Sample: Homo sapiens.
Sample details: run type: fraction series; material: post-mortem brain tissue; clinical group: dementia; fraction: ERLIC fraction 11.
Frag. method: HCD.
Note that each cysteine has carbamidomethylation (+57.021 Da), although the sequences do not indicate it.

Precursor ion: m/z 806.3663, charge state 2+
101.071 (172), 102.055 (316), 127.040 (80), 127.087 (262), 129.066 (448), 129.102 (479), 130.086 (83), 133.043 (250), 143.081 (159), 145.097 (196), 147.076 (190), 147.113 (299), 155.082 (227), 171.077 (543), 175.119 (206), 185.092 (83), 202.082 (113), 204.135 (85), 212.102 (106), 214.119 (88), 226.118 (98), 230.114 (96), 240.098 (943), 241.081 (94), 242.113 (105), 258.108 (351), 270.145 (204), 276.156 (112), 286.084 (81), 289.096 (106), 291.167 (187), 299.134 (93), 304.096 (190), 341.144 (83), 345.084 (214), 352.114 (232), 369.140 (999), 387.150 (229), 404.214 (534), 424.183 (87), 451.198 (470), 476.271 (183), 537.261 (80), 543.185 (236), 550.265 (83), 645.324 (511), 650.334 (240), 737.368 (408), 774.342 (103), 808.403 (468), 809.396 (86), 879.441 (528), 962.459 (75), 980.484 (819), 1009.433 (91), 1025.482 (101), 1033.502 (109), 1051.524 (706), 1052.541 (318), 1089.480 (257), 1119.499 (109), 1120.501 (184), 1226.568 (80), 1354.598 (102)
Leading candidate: (carb)-EQEMATAASSSSLEK
Est. probability: 0.90
Not ruled out: none
PTMs: carbamylation on the N-terminus
Chemical formula: C63H106N18O29S
Theoretical neutral mass: 1610.7094 Da
Precursor mass error: +5.4 ppm
Neutral mass: 1610.718 Da
Order not shown by the fragments: E1-M4, S12-L13
Fragment matches:
m/z 980.484: y10
m/z 1051.524: y11
m/z 879.441: y9
m/z 129.102: y1-H2O
m/z 808.403: y8
m/z 737.368: y7
m/z 102.055: immonium E
m/z 147.113: y1
m/z 650.334: y6
m/z 543.185: b4-H2O
m/z 476.271: y4
m/z 101.071: immonium Q
m/z 276.156: y2
m/z 212.102: internal-AAS-H2O
m/z 230.114: internal-AAS
m/z 130.086: y1-NH3